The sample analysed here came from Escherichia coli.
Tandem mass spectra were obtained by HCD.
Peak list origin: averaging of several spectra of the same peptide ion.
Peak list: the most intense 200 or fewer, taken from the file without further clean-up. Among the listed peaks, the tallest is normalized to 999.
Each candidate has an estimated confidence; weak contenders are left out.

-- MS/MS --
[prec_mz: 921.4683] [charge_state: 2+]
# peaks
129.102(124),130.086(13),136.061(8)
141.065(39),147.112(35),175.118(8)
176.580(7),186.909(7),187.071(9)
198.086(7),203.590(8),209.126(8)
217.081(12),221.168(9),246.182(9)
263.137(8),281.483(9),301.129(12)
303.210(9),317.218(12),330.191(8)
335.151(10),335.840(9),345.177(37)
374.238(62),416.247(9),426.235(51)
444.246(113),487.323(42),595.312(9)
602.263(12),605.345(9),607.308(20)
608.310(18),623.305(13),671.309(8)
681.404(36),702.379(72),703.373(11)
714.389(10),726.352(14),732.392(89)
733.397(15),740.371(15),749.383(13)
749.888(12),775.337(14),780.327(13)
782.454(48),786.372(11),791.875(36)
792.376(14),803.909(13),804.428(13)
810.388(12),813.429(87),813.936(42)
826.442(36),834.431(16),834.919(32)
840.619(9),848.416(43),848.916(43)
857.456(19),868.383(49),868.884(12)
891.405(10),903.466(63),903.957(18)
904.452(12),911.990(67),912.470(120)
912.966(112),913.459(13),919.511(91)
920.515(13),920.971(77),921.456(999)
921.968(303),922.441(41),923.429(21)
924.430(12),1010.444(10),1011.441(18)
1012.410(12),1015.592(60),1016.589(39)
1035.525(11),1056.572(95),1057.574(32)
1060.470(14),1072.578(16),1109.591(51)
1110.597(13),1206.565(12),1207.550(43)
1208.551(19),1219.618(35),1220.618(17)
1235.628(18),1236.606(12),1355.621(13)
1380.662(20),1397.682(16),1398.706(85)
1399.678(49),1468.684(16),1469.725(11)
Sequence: TDKVY(+15.99)YHHTGHIGGIK (99%)
Molecular formula: C83H124N24O24 | Calculated mass: 1840.9220 Da | Intensity explained: 69% | Cleavages seen: 13 of 15 | Protein match: Large ribosomal subunit protein uL13 (rplM, P0AA10) | Residues: 70-85 | Species: Escherichia coli | Order taken from the database: T1-D2, G10-H11
Matched peaks:
147.112 → y1+
317.218 → y3+
374.238 → y4+
487.323 → y5+
681.404 → y7+
782.454 → y8+
919.511 → y9+
1056.572 → y10+
1219.618 → y11+
1398.706 → y12+
749.383 → y13++
813.429 → y14++
217.081 → b2+
345.177 → b3+
444.246 → b4+
623.305 → b5+
786.372 → b6+
923.429 → b7+
1060.470 → b8+
1355.621 → b11+
1468.684 → b12+
791.875 → b14++
848.416 → b15++
129.102 → y1-H2O+
130.086 → y1-NH3+
1380.662 → y12-H2O+
740.371 → y13-H2O++
804.428 → y14-H2O++
426.235 → b4-H2O+
726.352 → b12-NH3++
416.247 → a4+
595.312 → a5+
912.470 → p-H2O++
921.456 → p++
301.129 → internal-YH
749.888 → y13++ iso1
792.376 → b14++ iso1
813.936 → y14++ iso1
848.916 → b15++ iso1
912.966 → p-H2O++ iso1
913.459 → p-H2O++ iso2
920.515 → y9+ iso1
921.968 → p++ iso1
924.430 → b7+ iso1
1057.574 → y10+ iso1
1220.618 → y11+ iso1